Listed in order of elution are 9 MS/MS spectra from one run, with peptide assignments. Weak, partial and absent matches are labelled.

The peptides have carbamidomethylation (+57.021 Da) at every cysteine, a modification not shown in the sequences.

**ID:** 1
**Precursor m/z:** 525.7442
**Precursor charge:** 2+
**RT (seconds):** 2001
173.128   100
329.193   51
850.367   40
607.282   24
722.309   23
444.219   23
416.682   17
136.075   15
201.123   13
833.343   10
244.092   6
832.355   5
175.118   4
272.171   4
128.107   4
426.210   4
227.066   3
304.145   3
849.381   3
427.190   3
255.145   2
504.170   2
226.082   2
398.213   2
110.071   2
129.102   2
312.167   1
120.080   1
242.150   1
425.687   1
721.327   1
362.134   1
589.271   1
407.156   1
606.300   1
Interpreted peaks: 175.118 -> y1 +R; 272.171 -> y2 +P; 329.193 -> y3 +G; 444.219 -> y4 +N(deam); 304.145 -> y5²⁺ +Y; 850.367 -> y7 +QD; 425.687 -> y7²⁺; 201.123 -> b2 +SI; 255.145 -> y2-NH3; 312.167 -> y3-NH3; 426.210 -> y4-H2O; 832.355 -> y7-H2O; 833.343 -> y7-NH3; 416.682 -> y7-H2O²⁺; 173.128 -> a2; 242.150 -> int(IQ); 244.092 -> int(QD); 407.156 -> int(QDY); 136.075 -> immonium Y
Assignment: SIQDYN(deam)GPR (near certain)
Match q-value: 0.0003
Observed mass: 1049.474 Da
Order not fixed by the main ion series: S1-I2, Q3-D4

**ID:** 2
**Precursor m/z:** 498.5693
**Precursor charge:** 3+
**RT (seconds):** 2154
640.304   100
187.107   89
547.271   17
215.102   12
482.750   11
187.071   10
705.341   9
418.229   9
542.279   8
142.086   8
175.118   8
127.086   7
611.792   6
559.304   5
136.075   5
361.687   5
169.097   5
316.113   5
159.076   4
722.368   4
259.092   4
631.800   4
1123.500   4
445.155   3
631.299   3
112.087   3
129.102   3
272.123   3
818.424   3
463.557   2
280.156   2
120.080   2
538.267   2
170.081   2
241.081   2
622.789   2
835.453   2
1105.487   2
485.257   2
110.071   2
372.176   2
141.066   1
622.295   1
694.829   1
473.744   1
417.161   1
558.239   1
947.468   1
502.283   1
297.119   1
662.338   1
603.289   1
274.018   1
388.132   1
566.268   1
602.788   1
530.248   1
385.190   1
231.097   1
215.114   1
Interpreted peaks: 175.118 -> y1 +R; 502.283 -> y5; 559.304 -> y6 +G; 280.156 -> y6²⁺; 722.368 -> y7 +Y; 361.687 -> y7²⁺; 835.453 -> y8 +L; 418.229 -> y8²⁺; 482.750 -> y9²⁺ +E; 547.271 -> y10²⁺ +E; 611.792 -> y11²⁺ +E; 640.304 -> y12²⁺ +G; 215.102 -> b2 +DV; 272.123 -> b3 +G; 485.257 -> y5-NH3; 542.279 -> y6-NH3; 705.341 -> y7-NH3; 818.424 -> y8-NH3; 947.468 -> y9-NH3; 473.744 -> y9-H2O²⁺; 538.267 -> y10-H2O²⁺; 602.788 -> y11-H2O²⁺; 631.299 -> y12-H2O²⁺; 187.107 -> a2; 159.076 -> int(GE-CO); 187.071 -> int(GE); 231.097 -> int(EE-CO); 241.081 -> int(EE-H2O); 259.092 -> int(EE); 316.113 -> int(GEE); 372.176 -> int(EEL); 388.132 -> int(EEE); 445.155 -> int(GEEE); 112.087 -> immonium R-NH3; 136.075 -> immonium Y; 603.289 -> y11-H2O²⁺ isotope; 631.800 -> y12-H2O²⁺ isotope
Assignment: DVGEEELYGGGGRR (likely)
Observed mass: 1492.686 Da

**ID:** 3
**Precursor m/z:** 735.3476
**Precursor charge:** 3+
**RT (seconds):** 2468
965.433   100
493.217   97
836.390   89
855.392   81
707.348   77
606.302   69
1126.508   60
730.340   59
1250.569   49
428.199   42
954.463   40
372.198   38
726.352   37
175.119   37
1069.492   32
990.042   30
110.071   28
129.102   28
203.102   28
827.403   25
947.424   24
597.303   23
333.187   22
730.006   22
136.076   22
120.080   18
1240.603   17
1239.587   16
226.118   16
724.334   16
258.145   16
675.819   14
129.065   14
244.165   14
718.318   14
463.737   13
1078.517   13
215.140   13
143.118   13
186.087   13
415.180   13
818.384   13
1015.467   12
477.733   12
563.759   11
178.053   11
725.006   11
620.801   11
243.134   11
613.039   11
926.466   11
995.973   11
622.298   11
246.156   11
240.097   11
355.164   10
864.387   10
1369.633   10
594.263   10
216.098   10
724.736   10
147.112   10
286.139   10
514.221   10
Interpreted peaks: 175.119 -> y1 +R; 246.156 -> y2 +A; 333.187 -> y3 +S; 493.217 -> y4 +C; 606.302 -> y5 +I; 707.348 -> y6 +T; 836.390 -> y7 +E; 965.433 -> y8 +E; 1078.517 -> y9 +L; 1250.569 -> y11 +N(deam)G; 216.098 -> b2 +SQ; 372.198 -> b3 +R; 597.303 -> b5 +PQ; 726.352 -> b6 +E; 855.392 -> b7 +E; 428.199 -> b7²⁺; 954.463 -> b8 +V; 477.733 -> b8²⁺; 1069.492 -> b9 +N(deam); 1126.508 -> b10 +G; 563.759 -> b10²⁺; 1239.587 -> b11 +L; 1015.467 -> b18²⁺; 818.384 -> y7-H2O; 947.424 -> y8-H2O; 355.164 -> b6-NH3²⁺; 675.819 -> b12-H2O²⁺; 827.403 -> a7; 926.466 -> a8; 215.140 -> int(TI); 226.118 -> int(PQ); 243.134 -> int(LE); 286.139 -> int(N(deam)GL); 415.180 -> int(N(deam)GLE)
Assignment: SQRPQEEVN(deam)GLEETICSAR (near certain)
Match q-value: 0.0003
Observed mass: 2203.021 Da
Order not fixed by the main ion series: S1-Q2, P4-Q5

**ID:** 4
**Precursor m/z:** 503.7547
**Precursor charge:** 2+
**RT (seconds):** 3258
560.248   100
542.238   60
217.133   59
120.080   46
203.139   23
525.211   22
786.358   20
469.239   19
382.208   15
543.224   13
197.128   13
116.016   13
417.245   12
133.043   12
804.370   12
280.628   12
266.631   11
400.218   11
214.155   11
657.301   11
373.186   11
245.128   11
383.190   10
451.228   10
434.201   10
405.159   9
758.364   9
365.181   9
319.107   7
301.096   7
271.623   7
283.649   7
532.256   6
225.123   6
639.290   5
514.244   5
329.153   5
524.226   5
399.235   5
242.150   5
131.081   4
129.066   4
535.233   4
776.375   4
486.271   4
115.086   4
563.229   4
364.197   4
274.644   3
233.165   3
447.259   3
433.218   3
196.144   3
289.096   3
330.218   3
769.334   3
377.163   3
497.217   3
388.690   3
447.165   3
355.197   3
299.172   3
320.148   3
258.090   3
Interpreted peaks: 203.139 -> y2 +IA; 447.259 -> y4 +PF; 242.150 -> b2 +QI; 299.172 -> b3 +G; 400.218 -> b4 +T; 560.248 -> b5 +C; 657.301 -> b6 +P; 804.370 -> b7 +F; 225.123 -> b2-NH3; 382.208 -> b4-H2O; 383.190 -> b4-NH3; 542.238 -> b5-H2O; 543.224 -> b5-NH3; 639.290 -> b6-H2O; 786.358 -> b7-H2O; 214.155 -> a2; 532.256 -> a5; 776.375 -> a7; 217.133 -> int(PF-CO); 245.128 -> int(PF); 258.090 -> int(CP); 301.096 -> int(GTC-H2O); 319.107 -> int(GTC); 405.159 -> int(CPF); 120.080 -> immonium F; 133.043 -> immonium C(cam)
Assignment: QIGTCPFIA (near certain)
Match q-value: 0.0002
Observed mass: 1005.495 Da
Order not fixed by the main ion series: Q1-I2, I8-A9

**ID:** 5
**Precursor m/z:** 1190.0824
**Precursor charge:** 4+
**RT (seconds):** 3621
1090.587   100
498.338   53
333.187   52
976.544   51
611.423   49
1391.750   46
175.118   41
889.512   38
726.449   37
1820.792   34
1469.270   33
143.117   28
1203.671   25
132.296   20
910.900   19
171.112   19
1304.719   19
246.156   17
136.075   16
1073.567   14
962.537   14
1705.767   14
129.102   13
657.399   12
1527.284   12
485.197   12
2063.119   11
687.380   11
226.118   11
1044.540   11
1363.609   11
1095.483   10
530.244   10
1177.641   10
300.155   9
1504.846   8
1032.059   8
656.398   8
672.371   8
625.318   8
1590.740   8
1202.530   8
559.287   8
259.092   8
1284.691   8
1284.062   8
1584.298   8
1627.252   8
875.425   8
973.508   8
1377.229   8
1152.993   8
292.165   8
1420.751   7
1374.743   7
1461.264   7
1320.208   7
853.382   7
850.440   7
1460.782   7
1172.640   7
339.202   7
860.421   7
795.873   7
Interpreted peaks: 1284.062 -> y21²⁺; 1469.270 -> b26²⁺; 129.102 -> y1-H2O; 1460.782 -> b26-NH3²⁺; 136.075 -> immonium Y
Assignment: FQIVNDTNKDFVVEALRSIAEILTYGDQHDPSFFEFFM(ox)EK at M+1 (long shot); alternatively VTYFYKPNIDAHYHGEEYPMNPFRVDITHNLIVHYGLHR at M+1 (long shot)
Different peptides fit this precursor.
Observed mass: 4756.300 Da (M+1 peak)

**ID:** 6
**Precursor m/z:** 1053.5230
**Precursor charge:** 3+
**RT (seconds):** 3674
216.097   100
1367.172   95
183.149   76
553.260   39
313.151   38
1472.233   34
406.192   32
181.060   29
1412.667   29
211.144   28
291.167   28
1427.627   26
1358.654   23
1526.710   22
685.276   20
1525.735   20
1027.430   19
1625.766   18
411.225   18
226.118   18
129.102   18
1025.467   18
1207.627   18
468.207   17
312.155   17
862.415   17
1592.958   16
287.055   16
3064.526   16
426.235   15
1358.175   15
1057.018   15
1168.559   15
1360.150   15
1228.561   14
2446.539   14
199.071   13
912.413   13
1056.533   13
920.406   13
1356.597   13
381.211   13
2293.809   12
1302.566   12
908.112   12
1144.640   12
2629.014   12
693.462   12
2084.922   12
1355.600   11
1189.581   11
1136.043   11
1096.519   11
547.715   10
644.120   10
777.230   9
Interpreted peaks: 291.167 -> y3 +SGK; 406.192 -> y4 +N(deam); 553.260 -> y5 +F; 912.413 -> y8 +EMV; 1027.430 -> y9 +D; 1356.597 -> y12 +ESL; 1427.627 -> y13 +A; 1526.710 -> y14 +V; 1625.766 -> y15 +V; 1367.172 -> y25²⁺; 1472.233 -> y27²⁺ +PI; 216.097 -> b2 +SQ; 313.151 -> b3 +P; 426.235 -> b4 +I; 129.102 -> y1-H2O; 1358.175 -> y25-H2O²⁺; 1358.654 -> y25-NH3²⁺; 199.071 -> b2-NH3; 183.149 -> int(PI-CO); 211.144 -> int(PI); 226.118 -> int(QP); 685.276 -> int(PTENNE)
Assignment: SQPIPTENNEPVKVVVAESLDEMVFN(deam)SGK (very likely)
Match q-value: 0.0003
Observed mass: 3157.547 Da
Order not fixed by the main ion series: S1-Q2, P5-V14, E18-L20, E22-V24, S27-K29

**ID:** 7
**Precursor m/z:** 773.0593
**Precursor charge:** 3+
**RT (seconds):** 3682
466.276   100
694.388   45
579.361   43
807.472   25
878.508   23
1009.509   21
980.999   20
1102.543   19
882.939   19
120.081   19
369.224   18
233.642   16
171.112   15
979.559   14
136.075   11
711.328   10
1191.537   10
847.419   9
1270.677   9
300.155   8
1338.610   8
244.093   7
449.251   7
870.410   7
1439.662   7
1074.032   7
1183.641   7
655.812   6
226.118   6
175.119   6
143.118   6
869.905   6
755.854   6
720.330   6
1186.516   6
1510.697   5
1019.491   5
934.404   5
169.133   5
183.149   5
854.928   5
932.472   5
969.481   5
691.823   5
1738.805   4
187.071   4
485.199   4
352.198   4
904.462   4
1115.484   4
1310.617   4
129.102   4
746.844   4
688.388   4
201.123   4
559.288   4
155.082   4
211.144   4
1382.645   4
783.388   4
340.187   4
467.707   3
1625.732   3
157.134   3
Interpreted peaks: none made
Assignment: none found
Observed mass: 2316.156 Da

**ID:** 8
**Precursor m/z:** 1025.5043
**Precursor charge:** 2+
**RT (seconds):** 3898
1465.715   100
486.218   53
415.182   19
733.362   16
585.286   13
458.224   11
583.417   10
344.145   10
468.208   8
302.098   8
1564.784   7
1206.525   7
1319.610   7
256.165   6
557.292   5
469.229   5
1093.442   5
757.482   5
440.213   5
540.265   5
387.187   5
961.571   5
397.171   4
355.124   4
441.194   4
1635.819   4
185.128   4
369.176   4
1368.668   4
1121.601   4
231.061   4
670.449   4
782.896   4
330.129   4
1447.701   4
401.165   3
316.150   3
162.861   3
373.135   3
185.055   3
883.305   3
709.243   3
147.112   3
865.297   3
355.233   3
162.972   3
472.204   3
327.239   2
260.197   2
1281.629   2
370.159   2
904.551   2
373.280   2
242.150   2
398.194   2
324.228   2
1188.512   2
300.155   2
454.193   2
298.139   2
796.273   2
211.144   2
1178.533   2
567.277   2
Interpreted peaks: 147.112 -> y1 +K; 260.197 -> y2 +I; 373.280 -> y3 +L; 583.417 -> y5 +PL; 670.449 -> y6 +S; 757.482 -> y7 +S; 904.551 -> y8 +F; 961.571 -> y9 +G; 1121.601 -> y10 +C; 1281.629 -> y11 +C; 1368.668 -> y12 +S; 1465.715 -> y13 +P; 733.362 -> y13²⁺; 1564.784 -> y14 +V; 782.896 -> y14²⁺; 1635.819 -> y15 +A; 231.061 -> b2 +DD; 344.145 -> b3 +L; 415.182 -> b4 +A; 486.218 -> b5 +A; 585.286 -> b6 +V; 1447.701 -> y13-H2O; 397.171 -> b4-H2O; 468.208 -> b5-H2O; 567.277 -> b6-H2O; 316.150 -> a3; 387.187 -> a4; 458.224 -> a5; 557.292 -> a6; 185.128 -> int(LA); 211.144 -> int(PL); 242.150 -> int(AAV); 256.165 -> int(LAA); 300.155 -> int(DLA); 324.228 -> int(PLL); 355.233 -> int(LAAV); 709.243 -> int(PSCCGF)
Assignment: DDLAAVPSCCGFSSPLLIK (near certain)
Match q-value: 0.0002
Observed mass: 2048.994 Da
Order not fixed by the main ion series: P15-L16

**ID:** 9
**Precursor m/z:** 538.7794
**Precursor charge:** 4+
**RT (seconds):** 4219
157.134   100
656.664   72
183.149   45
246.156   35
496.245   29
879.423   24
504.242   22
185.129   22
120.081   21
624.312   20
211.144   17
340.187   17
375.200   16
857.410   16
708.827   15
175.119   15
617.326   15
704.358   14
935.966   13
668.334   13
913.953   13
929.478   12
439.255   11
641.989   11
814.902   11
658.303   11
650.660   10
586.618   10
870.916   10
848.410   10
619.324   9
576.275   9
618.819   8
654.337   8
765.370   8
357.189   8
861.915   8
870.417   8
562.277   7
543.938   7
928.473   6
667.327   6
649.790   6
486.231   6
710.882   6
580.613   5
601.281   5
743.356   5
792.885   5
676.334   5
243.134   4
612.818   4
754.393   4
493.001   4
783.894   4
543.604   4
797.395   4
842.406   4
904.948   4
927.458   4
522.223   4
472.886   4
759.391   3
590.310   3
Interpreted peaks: none made
Assignment: unknown
Observed mass: 2151.088 Da

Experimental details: Sample details: organism: Brassica napus; material: rapeseed protein isolate; extract: alkaline extraction, acid precipitation, soluble at pH 7.2, ultrafiltration 3 kDa. Protease: trypsin. Instrument and fragmentation method: Orbitrap Exploris 480, HCD.